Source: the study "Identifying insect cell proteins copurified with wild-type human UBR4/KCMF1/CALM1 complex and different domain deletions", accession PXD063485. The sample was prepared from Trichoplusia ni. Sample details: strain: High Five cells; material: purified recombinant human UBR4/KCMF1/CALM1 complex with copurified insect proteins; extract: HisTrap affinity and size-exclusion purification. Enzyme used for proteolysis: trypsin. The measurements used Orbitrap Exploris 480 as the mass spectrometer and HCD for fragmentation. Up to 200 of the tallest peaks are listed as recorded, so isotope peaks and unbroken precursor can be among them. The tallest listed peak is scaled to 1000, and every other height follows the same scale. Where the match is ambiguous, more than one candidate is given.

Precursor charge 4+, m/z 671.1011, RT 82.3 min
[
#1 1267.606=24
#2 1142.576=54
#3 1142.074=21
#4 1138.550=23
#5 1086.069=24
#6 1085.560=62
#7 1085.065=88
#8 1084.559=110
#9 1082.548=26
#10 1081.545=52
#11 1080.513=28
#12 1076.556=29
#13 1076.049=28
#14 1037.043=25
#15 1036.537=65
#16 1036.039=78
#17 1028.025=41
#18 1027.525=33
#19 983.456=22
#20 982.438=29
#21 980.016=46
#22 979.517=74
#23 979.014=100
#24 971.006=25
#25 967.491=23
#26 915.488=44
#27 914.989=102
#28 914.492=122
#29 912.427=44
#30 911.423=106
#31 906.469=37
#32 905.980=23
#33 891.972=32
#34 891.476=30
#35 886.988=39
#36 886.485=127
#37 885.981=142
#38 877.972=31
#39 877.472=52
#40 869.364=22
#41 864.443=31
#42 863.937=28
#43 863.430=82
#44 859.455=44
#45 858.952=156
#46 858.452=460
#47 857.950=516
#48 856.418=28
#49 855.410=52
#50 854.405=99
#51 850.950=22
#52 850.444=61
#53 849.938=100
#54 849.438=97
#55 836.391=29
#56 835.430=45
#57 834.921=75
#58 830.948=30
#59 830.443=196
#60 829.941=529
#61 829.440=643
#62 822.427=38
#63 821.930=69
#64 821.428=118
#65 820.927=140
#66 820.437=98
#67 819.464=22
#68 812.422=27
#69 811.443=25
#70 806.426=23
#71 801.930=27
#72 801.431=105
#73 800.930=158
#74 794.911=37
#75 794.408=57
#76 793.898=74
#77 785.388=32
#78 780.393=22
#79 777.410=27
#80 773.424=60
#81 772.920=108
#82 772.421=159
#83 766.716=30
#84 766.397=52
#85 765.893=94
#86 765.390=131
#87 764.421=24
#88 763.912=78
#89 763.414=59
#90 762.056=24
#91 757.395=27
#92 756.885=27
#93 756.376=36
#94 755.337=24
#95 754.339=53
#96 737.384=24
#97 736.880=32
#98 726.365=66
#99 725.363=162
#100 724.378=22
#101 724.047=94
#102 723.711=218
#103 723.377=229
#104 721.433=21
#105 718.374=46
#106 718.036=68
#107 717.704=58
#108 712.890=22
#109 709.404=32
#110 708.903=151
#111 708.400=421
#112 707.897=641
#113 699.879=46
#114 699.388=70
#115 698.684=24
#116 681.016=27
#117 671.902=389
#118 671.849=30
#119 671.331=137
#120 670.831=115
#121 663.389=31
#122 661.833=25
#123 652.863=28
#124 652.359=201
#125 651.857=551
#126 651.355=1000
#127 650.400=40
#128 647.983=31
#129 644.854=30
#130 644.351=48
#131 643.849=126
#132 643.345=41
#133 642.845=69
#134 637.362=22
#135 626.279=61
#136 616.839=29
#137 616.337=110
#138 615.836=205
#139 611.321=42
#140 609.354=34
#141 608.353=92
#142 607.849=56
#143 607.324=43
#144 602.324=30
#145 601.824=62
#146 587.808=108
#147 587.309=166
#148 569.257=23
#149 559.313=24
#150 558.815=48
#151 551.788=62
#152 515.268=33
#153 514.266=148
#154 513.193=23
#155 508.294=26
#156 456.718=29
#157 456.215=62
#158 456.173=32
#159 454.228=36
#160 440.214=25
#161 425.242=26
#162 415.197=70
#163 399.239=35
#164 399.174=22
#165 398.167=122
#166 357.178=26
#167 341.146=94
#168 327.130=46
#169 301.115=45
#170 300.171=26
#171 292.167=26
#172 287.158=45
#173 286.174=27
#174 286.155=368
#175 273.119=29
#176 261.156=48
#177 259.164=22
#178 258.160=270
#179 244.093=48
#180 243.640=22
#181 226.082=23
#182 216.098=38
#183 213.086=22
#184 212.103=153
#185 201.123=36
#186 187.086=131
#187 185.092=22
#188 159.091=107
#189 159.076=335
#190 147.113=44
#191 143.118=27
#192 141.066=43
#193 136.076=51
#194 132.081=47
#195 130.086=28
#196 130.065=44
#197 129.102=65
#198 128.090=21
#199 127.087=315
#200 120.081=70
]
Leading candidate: VWLDPNEINE(+57.02)IANTNSRQNIRK
Match probability: 0.50
Alternatives: VWLDPNE(+57.02)INEIANTNSRQNIRK (confidence 0.25)
Neutral mass: 2680.375 Da
Identified fragments, assuming the first: y1 = 147.113 | y8^2 = 508.294 | y9^2 = 558.815 | y10^2 = 615.836 | y11^2 = 651.355 | y12^2 = 707.897 | y13^2 = 800.930 | y14^2 = 857.950 | y15^2 = 914.492 | y16^2 = 979.014 | y17^2 = 1036.039 | y18^2 = 1084.559 | y18^3 = 723.377 | y19^2 = 1142.074 | b2 = 286.155 | b3 = 399.239 | b4 = 514.266 | b5 = 611.321 | b6 = 725.363 | b7 = 854.405 | b8 = 967.491 | b10 = 1267.606 | y1-18 = 129.102 | y1-17 = 130.086 | y10-17^2 = 607.324 | y11-17^2 = 642.845 | y12-17^2 = 699.388 | y14-17^2 = 849.438 | y15-17^2 = 905.980 | y17-17^2 = 1027.525 | y18-17^2 = 1076.049 | b7-18 = 836.391 | a2 = 258.160 | int DP-28 = 185.092 | int PN = 212.103 | int DP = 213.086 | int NT = 216.098 | int NE-18 = 226.082 | int NE = 244.093 | int NE(+57.02)-28 = 273.119 | int WL = 300.171 | int NE(+57.02) = 301.115 | int DPN = 327.130 | int PNE = 341.146 | int NEI = 357.178 | int WLD = 415.197 | int LDPN = 440.214 | int PNEI = 454.228 | int DPNE = 456.173 | int PNEINE(+57.02) = 754.339 | immonium W = 159.091 | a2 13C = 259.164 | b2 13C = 287.158 | b4 13C = 515.268 | y9^2 13C = 559.313 | y10^2 13C = 616.337 | y10^2 13C2 = 616.839 | y11-17^2 13C = 643.345 | y11^2 13C = 651.857 | y11^2 13C2 = 652.359 | y11^2 13C3 = 652.863 | y12^2 13C = 708.400 | y12^2 13C2 = 708.903 | y12^2 13C3 = 709.404 | y18^3 13C = 723.711 | y18^3 13C2 = 724.047 | y18^3 13C3 = 724.378 | b6 13C = 726.365 | int PNEINE(+57.02) 13C = 755.337 | y13^2 13C = 801.431 | y13^2 13C2 = 801.930 | y14-17^2 13C = 849.938 | y14-17^2 13C2 = 850.444 | y14-17^2 13C3 = 850.950 | b7 13C = 855.410 | b7 13C2 = 856.418 | y14^2 13C = 858.452 | y14^2 13C2 = 858.952 | y14^2 13C3 = 859.455 | y15^2 13C = 914.989 | y15^2 13C2 = 915.488 | y16^2 13C = 979.517 | y16^2 13C2 = 980.016 | y17-17^2 13C = 1028.025 | y17^2 13C = 1036.537 | y17^2 13C2 = 1037.043 | y18-17^2 13C = 1076.556 | y18^2 13C = 1085.065 | y18^2 13C2 = 1085.560 | y18^2 13C3 = 1086.069 | y19^2 13C = 1142.576